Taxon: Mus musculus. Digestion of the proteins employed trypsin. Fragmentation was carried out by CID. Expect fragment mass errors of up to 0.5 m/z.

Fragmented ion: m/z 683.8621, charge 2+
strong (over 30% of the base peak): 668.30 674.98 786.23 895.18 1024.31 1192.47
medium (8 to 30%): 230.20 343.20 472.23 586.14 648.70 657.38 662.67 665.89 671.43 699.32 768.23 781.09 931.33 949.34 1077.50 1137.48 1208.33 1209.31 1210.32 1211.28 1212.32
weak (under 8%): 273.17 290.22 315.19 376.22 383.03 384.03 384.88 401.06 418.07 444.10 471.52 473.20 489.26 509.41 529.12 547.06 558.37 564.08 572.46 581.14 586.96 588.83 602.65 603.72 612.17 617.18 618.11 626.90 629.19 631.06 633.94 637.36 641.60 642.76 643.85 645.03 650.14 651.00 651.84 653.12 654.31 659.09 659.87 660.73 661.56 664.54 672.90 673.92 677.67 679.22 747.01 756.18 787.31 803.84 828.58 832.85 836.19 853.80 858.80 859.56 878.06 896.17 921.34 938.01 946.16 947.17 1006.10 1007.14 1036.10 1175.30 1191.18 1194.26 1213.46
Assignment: [TMT6plex]-IENISYQDR
Conf.: very strong
PTMs: a TMT 6/10/11-plex tag on the N-terminus; Mass error: +0.4 ppm; Intensity explained: 58%; Bond coverage: 8 of 8; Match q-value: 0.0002; Source protein: Neural cell adhesion molecule L1-like protein (Chl1, P70232); Precursor neutral mass: 1365.710 Da; Order not fixed by the main ion series: none
Annotated peaks: 315.19 = a1, 343.20 = b1, 401.06 = y3-NH3, 418.07 = y3, 444.10 = a2, 472.23 = b2, 473.20 = b2 13C, 564.08 = y4-NH3, 581.14 = y4, 586.14 = b3, 586.96 = b3 13C, 650.14 = y5-H2O, 668.30 = y5, 674.98 = precursor-H2O++, 699.32 = b4, 768.23 = b5-H2O, 781.09 = y6, 786.23 = b5, 787.31 = b5 13C, 895.18 = y7, 896.17 = y7 13C, 931.33 = b6-H2O, 949.34 = b6, 1024.31 = y8, 1077.50 = b7, 1192.47 = b8